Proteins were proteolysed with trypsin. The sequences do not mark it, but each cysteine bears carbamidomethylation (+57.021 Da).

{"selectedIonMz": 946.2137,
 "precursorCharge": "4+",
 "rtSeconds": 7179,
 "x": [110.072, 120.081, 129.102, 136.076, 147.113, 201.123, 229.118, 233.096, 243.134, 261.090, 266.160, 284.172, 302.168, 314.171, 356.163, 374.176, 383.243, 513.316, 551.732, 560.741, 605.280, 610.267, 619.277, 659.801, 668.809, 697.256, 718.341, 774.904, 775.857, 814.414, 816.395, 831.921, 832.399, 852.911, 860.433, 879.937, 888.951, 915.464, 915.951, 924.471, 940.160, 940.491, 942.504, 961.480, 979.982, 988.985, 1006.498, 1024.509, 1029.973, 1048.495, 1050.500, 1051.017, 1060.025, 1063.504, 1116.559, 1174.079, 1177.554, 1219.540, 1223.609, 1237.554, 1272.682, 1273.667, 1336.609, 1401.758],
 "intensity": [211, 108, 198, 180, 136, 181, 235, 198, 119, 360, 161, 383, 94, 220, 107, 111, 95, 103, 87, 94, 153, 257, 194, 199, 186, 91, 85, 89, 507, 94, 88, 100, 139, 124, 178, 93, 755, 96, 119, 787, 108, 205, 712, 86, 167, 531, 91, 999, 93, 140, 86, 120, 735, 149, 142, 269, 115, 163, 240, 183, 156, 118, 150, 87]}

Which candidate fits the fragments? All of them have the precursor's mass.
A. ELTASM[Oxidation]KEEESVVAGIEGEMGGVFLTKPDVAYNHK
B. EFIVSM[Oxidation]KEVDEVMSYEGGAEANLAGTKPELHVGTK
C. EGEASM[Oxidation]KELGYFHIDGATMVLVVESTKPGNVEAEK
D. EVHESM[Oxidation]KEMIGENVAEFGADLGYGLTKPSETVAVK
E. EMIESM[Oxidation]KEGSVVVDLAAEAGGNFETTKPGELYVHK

Answer: E, EMIESM[Oxidation]KEGSVVVDLAAEAGGNFETTKPGELYVHK. b and y ions that find a matching peak: 4 for A, 1 for B, 1 for C, 2 for D and 26 for E.

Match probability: 0.99
Identified fragments: 1024.509 [y(19)^2+]; 924.471 [y(17)^2+]; 888.951 [y(16)^2+]; 1060.025 [y(20)^2+]; 942.504 [y(8)]; 988.985 [y(18)^2+]; 775.857 [b(14)^2+]; 284.172 [y(2)]; 261.090 [b(2)]; 1174.079 [y(22)^2+]; 610.267 [b(11)-H2O^2+]; 1223.609 [y(23)^2+]; 229.118 [internal DL]; 314.171 [internal VVD]; 110.072 [immonium H]; 659.801 [b(12)-H2O^2+]; 129.102 [y(1)-H2O]; 233.096 [a(2)]; 619.277 [b(11)^2+]; 668.809 [b(12)^2+]; 1237.554 [b(11)]; 201.123 [internal DL-CO]; 136.076 [immonium Y]; 860.433 [y(15)^2+]; 979.982 [y(18)-H2O^2+]; 1219.540 [b(11)-H2O]; 266.160 [y(2)-H2O]; 1272.682 [y(11)]; 1336.609 [b(12)]; 1116.559 [y(21)^2+]; 832.399 [b(15)^2+]; 147.113 [y(1)]; 1051.017 [y(20)-H2O^2+]; 915.951 [y(17)-NH3^2+]; 243.134 [internal IE]; 374.176 [b(3)]; 120.081 [immonium F]; 356.163 [b(3)-H2O]; 831.921 [y(14)^2+]; 915.464 [y(17)-H2O^2+]; 383.243 [y(3)]; 560.741 [b(10)-H2O^2+]; 879.937 [y(16)-H2O^2+]; 774.904 [y(13)^2+]; 1401.758 [y(12)]; 718.341 [b(13)^2+]